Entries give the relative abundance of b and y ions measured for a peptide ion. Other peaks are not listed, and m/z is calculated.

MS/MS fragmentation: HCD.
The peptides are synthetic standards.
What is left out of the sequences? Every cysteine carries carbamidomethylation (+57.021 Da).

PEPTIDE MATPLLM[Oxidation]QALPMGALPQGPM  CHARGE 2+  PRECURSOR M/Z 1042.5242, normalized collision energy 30
247.111 240 y2
304.133 210 y3
432.191 40 y4
514.269 10 b5
529.244 999 y5
627.353 30 b6
642.328 80 y6
774.389 30 b7
902.447 30 b8
973.485 80 b9
998.480 180 y10
1086.569 100 b10
1111.564 20 y11
1442.720 20 b14
1555.804 10 b15

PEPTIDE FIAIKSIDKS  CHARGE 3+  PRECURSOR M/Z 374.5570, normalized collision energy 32
106.050 460 y1
234.145 470 y2
261.160 829 b2
339.195 280 y6++
349.172 639 y3
462.256 340 y4
549.288 999 y5
677.383 460 y6
861.504 190 y8

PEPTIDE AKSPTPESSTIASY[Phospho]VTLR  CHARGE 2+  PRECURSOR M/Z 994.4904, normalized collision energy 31
175.119 210 y1
200.139 220 b2
287.171 200 b3
288.203 50 y2
389.251 50 y3
485.272 210 b5
488.319 40 y4
711.367 50 b7
731.349 40 y5
752.358 999 y13++
802.882 150 y14++
818.381 290 y6
851.408 629 y15++
889.418 579 y7
894.924 619 y16++
958.972 120 y17++
1002.502 220 y8
1103.550 230 y9
1190.582 260 y10
1277.614 380 y11
1406.656 50 y12
1503.709 799 y13
1604.757 120 y14
1701.809 140 y15
1788.842 40 y16

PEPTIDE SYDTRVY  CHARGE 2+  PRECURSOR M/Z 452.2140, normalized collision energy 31
182.081 40 y1
251.103 80 b2
281.150 20 y2
366.130 10 b3
437.251 40 y3
538.298 709 y4
623.278 50 b5
653.325 999 y5
816.389 60 y6

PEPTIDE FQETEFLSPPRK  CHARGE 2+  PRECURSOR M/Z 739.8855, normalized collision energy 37
147.113 50 y1
276.134 859 b2
303.214 60 y2
400.267 110 y3
405.177 180 b3
497.319 999 y4
506.225 40 b4
584.352 889 y5
635.267 40 b5
697.436 500 y6
782.336 20 b6
844.504 729 y7
973.547 390 y8
1074.594 559 y9
1203.637 789 y10

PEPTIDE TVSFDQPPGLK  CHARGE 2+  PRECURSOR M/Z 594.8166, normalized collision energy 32
147.113 30 y1
201.123 509 b2
260.197 10 y2
288.155 100 b3
317.218 30 y3
414.271 110 y4
451.243 10 y8++
511.324 849 y5
639.382 190 y6
754.409 240 y7
901.478 150 y8
988.510 999 y9

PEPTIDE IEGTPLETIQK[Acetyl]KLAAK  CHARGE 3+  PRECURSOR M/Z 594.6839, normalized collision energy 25
147.113 10 y1
243.134 210 b2
300.155 20 b3
401.203 40 b4
521.835 10 y9++
586.356 10 y10++
691.424 440 y12++
741.948 40 y13++
770.459 999 y14++
828.530 10 y7
834.980 370 y15++

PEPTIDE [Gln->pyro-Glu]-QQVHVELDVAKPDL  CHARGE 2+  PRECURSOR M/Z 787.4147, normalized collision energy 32
240.098 40 b2
247.129 70 y2
344.182 999 y3
472.277 100 y4
476.225 559 b4
543.314 50 y5
575.294 330 b5
618.335 90 y11++
642.382 50 y6
664.354 60 b12++
704.336 300 b6
721.867 40 b13++
757.409 30 y7
817.420 180 b7
870.493 20 y8
932.447 529 b8
999.536 80 y9
1031.516 290 b9
1098.604 60 y10
1102.553 350 b10
1230.648 150 b11